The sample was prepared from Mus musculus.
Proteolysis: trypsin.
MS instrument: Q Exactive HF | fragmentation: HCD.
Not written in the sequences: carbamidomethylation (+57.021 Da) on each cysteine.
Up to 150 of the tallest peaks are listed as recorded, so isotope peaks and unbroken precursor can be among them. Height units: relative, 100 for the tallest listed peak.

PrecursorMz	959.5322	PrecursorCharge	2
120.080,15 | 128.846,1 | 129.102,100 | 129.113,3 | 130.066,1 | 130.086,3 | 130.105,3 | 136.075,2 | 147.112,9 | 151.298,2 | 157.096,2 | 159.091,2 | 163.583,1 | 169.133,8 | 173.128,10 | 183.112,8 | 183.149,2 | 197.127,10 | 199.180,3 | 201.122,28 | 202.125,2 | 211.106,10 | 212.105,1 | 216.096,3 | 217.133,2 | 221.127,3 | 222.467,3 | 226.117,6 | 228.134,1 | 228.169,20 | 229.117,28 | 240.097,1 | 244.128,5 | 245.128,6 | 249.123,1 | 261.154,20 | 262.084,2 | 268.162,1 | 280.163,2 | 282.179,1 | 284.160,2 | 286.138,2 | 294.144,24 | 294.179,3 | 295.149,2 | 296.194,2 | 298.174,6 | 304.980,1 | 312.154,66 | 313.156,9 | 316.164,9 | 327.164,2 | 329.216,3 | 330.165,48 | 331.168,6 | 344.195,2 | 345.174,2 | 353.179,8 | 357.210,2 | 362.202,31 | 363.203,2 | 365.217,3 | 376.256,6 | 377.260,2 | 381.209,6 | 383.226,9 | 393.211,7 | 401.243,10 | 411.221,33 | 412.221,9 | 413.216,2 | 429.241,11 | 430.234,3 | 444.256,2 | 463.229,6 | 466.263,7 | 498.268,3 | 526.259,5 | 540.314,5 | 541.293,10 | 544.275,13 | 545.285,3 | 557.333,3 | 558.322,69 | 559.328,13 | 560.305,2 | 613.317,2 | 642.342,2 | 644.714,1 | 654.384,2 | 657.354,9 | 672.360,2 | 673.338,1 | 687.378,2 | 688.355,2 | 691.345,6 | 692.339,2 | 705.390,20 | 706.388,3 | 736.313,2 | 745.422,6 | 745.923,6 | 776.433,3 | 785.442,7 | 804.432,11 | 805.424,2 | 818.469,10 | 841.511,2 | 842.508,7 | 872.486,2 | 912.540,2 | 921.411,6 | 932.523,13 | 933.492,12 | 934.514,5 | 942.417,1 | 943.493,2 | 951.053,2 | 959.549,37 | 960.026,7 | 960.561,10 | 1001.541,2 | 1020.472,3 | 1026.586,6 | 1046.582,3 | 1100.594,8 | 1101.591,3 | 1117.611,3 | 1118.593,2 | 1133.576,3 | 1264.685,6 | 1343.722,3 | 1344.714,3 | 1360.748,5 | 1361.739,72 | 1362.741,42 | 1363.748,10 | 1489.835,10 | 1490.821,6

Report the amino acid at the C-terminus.
Lysine (K).

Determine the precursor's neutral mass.
Neutral mass = 2 × (m/z − 1.00728) = 1917.050 Da.

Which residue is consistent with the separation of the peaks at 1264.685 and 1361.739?
Peak-to-peak difference 97.054; matches proline (P), residue mass 97.053.

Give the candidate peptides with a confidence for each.
EVTVKPFAIDIFPVTNK [0.99]

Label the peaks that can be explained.
Imm-F 120.080, y1-H2O 129.102, y1-NH3 130.086, y1 147.112, internal PV-CO 169.133, internal PV 197.127, a2 201.122, a2+i 202.125, b2-H2O 211.106, internal TN 216.096, internal PF-CO 217.133, internal VK 228.169, b2 229.117, y2-NH3 244.128, internal PF 245.128, y2 261.154, internal PVT-H2O 280.163, internal PVT 298.174, b3-H2O 312.154, b3-H2O+i 313.156, internal PFA 316.164, internal TVK 329.216, b3 330.165, b3+i 331.168, y3-H2O 344.195, y3-NH3 345.174, y3 362.202, y3+i 363.203, b4-H2O 411.221, b4-H2O+i 412.221, internal KPFA 444.256, y5-H2O 540.314, y5-NH3 541.293, internal PFAID 544.275, y5 558.322, y5+i 559.328, b6 654.384, internal PFAIDI 657.354, b12-NH3^2 672.360, y6-H2O 687.378, y6 705.390, y6+i 706.388, y13^2 745.422, y13^2+i 745.923, y7 818.469, b8 872.486, y8 933.492, y9 1046.582, b10 1100.594, b10+i 1101.591, y10 1117.611, y11 1264.685, b12-NH3 1343.722, y12-NH3 1344.714, b12 1360.748, y12 1361.739, y12+i 1362.741, y12+2i 1363.748, y13 1489.835

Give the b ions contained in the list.
b2, b3, b6, b8, b10 and b12.

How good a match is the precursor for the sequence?
The theoretical value, m/z 959.5379, yields a relative error of -5.9 ppm.